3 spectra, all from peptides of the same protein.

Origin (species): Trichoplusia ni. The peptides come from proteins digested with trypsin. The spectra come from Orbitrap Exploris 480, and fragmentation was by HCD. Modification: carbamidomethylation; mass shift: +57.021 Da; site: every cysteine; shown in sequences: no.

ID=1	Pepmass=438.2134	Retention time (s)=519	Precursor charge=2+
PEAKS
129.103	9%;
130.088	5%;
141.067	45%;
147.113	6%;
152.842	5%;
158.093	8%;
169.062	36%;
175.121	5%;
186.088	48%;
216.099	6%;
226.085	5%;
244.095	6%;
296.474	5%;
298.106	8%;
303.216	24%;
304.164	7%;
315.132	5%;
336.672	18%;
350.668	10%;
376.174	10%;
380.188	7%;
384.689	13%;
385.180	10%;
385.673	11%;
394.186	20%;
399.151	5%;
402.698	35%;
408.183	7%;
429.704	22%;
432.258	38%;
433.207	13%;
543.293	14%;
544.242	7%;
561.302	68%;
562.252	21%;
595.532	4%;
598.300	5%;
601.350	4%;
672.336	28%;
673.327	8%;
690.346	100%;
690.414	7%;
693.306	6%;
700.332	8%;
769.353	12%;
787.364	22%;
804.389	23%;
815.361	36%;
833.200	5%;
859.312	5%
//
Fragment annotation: y1 +K (147.113), y2 +R (303.216), y3 +E (432.258), y4 +E (561.302), y5 +E (690.346), y6 +N (804.389), y6²⁺ (402.698), b2 +AN (186.088), b3 +E (315.132), y1-H2O (129.103), y1-NH3 (130.088), y4-H2O (543.293), y5-H2O (672.336), y5-H2O²⁺ (336.672), y6-NH3 (787.364), y6-NH3²⁺ (394.186), b2-NH3 (169.062), b3-NH3 (298.106), a2 (158.093), parent-NH3²⁺ (429.704), int(NE-CO) (216.099), int(NE-H2O) (226.085), int(NE) (244.095), int(EEER) (544.242)
Best candidate: ANEEERK (secure)

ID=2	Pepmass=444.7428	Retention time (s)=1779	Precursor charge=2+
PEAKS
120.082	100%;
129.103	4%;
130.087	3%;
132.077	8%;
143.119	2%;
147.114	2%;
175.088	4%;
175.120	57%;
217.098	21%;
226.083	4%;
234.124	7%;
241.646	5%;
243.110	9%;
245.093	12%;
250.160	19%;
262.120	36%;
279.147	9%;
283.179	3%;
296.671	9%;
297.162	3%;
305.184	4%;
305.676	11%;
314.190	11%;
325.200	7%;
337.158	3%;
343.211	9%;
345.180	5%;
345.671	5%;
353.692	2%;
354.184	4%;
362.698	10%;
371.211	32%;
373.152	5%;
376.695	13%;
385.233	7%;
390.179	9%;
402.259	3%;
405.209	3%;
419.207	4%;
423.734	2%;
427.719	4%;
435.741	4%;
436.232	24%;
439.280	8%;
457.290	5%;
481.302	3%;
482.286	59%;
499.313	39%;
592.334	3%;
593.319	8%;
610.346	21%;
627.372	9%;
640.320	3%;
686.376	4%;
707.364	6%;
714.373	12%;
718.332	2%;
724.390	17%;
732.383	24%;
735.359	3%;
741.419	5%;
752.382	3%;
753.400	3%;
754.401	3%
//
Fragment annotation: y1 +R (175.120), y3 +AR (402.259), y4 +P (499.313), y4²⁺ (250.160), y5 +Q (627.372), y5²⁺ (314.190), y6 +N (741.419), y6²⁺ (371.211), b2 +FN (262.120), b3 +Q (390.179), b6 +PAR (714.373), y3-NH3 (385.233), y4-H2O (481.302), y4-NH3 (482.286), y4-NH3²⁺ (241.646), y5-NH3 (610.346), y5-NH3²⁺ (305.676), y6-NH3 (724.390), y6-NH3²⁺ (362.698), b2-NH3 (245.093), b3-NH3 (373.152), a2 (234.124), a6 (686.376), parent-H2O²⁺ (435.741), parent-NH3²⁺ (436.232), int(NQ) (243.110), int(PAR) (325.200), imm. F (120.082)
Best candidate: FNQPARR (secure)

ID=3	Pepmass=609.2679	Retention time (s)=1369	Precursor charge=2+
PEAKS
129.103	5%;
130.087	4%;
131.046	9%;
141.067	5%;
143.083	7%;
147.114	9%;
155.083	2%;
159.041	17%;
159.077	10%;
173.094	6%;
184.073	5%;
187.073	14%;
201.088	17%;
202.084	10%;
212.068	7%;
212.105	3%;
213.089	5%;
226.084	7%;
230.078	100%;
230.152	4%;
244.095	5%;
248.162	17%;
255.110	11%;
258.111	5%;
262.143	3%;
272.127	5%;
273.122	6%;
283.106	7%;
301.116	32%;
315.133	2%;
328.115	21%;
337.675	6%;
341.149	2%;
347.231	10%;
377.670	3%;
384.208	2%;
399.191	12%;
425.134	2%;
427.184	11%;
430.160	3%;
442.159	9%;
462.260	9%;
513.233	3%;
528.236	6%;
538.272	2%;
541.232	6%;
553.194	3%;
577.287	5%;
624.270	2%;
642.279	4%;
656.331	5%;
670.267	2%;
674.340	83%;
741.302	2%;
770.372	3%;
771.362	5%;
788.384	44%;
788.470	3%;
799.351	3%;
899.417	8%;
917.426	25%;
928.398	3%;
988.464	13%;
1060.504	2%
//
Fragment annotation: y1 +K (147.114), y2 +T (248.162), y3 +V (347.231), y4 +D (462.260), y5 +D (577.287), y6 +P (674.340), y6²⁺ (337.675), y7 +N (788.384), y8 +E (917.426), y9 +A (988.464), b1 +[Carbamyl]-D (159.041), b2 +A (230.078), b3 +A (301.116), b4 +E (430.160), y1-H2O (129.103), y1-NH3 (130.087), y2-H2O (230.152), y6-H2O (656.331), y7-H2O (770.372), y7-NH3 (771.362), y8-H2O (899.417), b2-H2O (212.068), b3-H2O (283.106), a1 (131.046), a2 (202.084), a3 (273.122), int(AA) (143.083), int(AE-CO) (173.094), int(AE) (201.088), int(NP) (212.105), int(PD) (213.089), int(EN-H2O) (226.084), int(EN) (244.095), int(AAE) (272.127), int(AEN) (315.133), int(PDD) (328.115), int(ENP) (341.149), int(PDDV) (427.184), int(NPDD) (442.159), int(PDDVT) (528.236)
Best candidate: [Carbamyl]-DAAENPDDVTK (probable)

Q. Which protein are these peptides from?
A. 60S ribosomal protein L13 (LOC113497028, A0A7E5VV98).

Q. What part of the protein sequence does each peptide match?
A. FNQPARR (25-31), ANEEERK (137-143), DAAENPDDVTK (199-209).

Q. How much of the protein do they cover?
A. The peptides include 25 of the 221 residues of the protein (11%).